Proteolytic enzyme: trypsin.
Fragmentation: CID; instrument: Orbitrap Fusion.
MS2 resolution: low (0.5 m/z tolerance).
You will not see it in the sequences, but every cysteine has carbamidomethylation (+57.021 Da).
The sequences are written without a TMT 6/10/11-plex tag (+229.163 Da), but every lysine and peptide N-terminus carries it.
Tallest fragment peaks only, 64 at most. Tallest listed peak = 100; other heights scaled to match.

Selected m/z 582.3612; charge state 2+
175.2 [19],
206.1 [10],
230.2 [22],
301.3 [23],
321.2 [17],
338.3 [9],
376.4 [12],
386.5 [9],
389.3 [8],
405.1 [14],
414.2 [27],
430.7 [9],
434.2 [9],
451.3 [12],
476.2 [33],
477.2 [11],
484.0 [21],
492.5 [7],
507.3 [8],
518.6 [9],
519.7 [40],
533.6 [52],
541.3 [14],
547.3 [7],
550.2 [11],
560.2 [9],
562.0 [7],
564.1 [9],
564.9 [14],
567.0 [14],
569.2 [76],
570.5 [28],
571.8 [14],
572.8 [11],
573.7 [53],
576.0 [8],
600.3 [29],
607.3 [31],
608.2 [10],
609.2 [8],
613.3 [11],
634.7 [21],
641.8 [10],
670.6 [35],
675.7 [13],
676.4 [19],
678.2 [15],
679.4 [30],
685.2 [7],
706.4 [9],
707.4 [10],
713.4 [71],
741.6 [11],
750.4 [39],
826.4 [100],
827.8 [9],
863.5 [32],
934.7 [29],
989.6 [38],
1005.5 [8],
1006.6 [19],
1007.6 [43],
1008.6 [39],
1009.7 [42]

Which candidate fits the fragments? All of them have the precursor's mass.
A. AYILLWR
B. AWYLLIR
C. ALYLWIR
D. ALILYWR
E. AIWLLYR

E
The b and y ions that match come to 4 for A, 4 for B, 6 for C, 6 for D and 12 for E.

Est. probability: 0.99
Fragment ions: 175.2: y1; 301.3: b1; 321.2: y2-NH3; 338.3: y2; 414.2: b2; 434.2: y3-NH3; 451.3: y3; 547.3: y4-NH3; 573.7: p-H2O++; 600.3: b3; 713.4: b4; 750.4: y5; 826.4: b5; 863.5: y6; 989.6: b6